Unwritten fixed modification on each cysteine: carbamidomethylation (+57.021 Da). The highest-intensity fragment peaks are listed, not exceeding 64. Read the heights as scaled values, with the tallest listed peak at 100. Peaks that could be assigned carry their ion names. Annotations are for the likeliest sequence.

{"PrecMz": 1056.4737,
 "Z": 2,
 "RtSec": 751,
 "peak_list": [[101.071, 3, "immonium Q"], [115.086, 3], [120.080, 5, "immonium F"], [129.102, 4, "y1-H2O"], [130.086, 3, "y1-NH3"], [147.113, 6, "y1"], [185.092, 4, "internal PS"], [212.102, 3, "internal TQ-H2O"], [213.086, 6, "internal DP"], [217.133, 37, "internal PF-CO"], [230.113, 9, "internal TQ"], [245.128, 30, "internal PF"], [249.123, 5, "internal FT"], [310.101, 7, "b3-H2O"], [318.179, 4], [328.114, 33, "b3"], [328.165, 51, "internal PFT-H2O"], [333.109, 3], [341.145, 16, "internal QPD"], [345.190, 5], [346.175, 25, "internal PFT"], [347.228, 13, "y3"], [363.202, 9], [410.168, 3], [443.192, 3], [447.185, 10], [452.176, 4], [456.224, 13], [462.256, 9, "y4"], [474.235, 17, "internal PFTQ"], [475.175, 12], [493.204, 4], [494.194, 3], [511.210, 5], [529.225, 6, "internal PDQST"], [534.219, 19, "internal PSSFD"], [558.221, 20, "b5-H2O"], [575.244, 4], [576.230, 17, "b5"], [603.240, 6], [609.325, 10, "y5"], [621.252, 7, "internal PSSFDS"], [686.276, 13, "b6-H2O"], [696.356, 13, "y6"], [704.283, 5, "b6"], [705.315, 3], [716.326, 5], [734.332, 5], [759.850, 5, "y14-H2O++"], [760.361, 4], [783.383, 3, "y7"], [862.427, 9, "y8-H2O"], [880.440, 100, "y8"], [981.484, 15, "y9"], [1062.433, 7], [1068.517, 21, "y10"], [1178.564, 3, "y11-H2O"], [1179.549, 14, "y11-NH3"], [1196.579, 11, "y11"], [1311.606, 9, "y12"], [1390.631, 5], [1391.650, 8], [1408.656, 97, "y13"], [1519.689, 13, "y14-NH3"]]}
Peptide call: DDPFTQPDQSTPSSFDSLK - near certain
Modifications: none; Chemical formula: C91H134N22O36; Theoretical neutral mass: 2110.9331 Da; Mass error: -0.1 ppm; Share of listed intensity explained: 84%; Bonds covered: 14 of 18; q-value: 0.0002; Precursor neutral mass: 2110.933 Da; Order not fixed by the main ion series: D1-P3, F4-T5, S17-L18

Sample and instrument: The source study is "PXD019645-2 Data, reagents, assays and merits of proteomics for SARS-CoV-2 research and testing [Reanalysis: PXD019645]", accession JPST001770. Enzyme used for proteolysis: trypsin. Tandem mass spectra were obtained on Orbitrap Fusion Lumos.